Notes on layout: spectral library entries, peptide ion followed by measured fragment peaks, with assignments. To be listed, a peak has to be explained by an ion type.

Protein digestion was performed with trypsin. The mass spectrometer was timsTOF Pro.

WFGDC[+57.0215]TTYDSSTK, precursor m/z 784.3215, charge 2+
	mz[335.190]=129 "y3+"
	mz[506.202]=104 "b4+"
	mz[691.288]=160 "y12++"
	mz[801.365]=321 "y7+"
	mz[902.409]=357 "y8+"
	mz[1062.442]=144 "y9+"
	mz[1177.463]=180 "y10+"
	mz[1234.487]=999 "y11+"
Chance of being right: 99%

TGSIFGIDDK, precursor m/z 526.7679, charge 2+
	mz[244.133]=41 "y2-H2O+"
	mz[245.110]=112 "y2-NH3+"
	mz[262.141]=343 "y2+"
	mz[359.156]=93 "y3-H2O+"
	mz[377.167]=503 "y3+"
	mz[490.253]=189 "y4+"
	mz[547.271]=676 "y5+"
	mz[676.328]=70 "y6-H2O+"
	mz[694.339]=999 "y6+"
	mz[807.422]=164 "y7+"
	mz[894.450]=240 "y8+"
	mz[951.482]=44 "y9+"
Chance of being right: 99%

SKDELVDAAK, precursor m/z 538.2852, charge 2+
	mz[216.136]=111 "b2+"
	mz[218.149]=90 "y2+"
	mz[286.140]=165 "int VDA"
	mz[289.187]=168 "y3+"
	mz[313.151]=90 "b3-H2O+"
	mz[331.160]=121 "b3+"
	mz[358.161]=358 "int DEL"
	mz[404.213]=156 "y4+"
	mz[503.280]=341 "y5+"
	mz[573.295]=152 "b5+"
	mz[616.360]=171 "y6+"
	mz[672.352]=122 "b6+"
	mz[727.390]=91 "y7-H2O+"
	mz[745.415]=390 "y7+"
	mz[769.380]=121 "b7-H2O+"
	mz[787.383]=97 "b7+"
	mz[843.421]=89 "y8-NH3+"
	mz[860.436]=999 "y8+"
Chance of being right: 99%

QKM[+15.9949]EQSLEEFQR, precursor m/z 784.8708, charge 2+
	mz[240.138]=68 "b2-NH3+"
	mz[533.240]=89 "b4+"
	mz[551.253]=71 "b9-H2O++"
	mz[648.290]=101 "y10-NH3++"
	mz[708.323]=248 "y5+"
	mz[720.840]=167 "y11++"
	mz[775.866]=999 "precursor-H2O++"
	mz[821.413]=182 "y6+"
	mz[1036.515]=97 "y8+"
	mz[1165.564]=112 "y9+"
	mz[1312.581]=280 "y10+"
Chance of being right: 99%

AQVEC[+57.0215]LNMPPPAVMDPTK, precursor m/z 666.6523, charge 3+
	mz[345.214]=100 "y3+"
	mz[429.725]=92 "y8++"
	mz[460.243]=91 "y4+"
	mz[514.235]=86 "int PAVMD"
	mz[517.205]=90 "int QVEC[+57.0215]"
	mz[526.777]=357 "y10++"
	mz[588.251]=335 "b5+"
	mz[591.282]=360 "y5+"
	mz[611.287]=434 "int PPAVMD"
	mz[690.350]=111 "y6+"
	mz[701.330]=158 "b6+"
	mz[761.389]=143 "y7+"
	mz[798.346]=182 "b7-NH3+"
	mz[815.377]=342 "b7+"
	mz[840.429]=102 "y8-H2O+"
	mz[841.386]=130 "y15-H2O++"
	mz[858.436]=780 "y8+"
	mz[955.491]=999 "y9+"
	mz[1052.539]=383 "y10+"
Chance of being right: 99%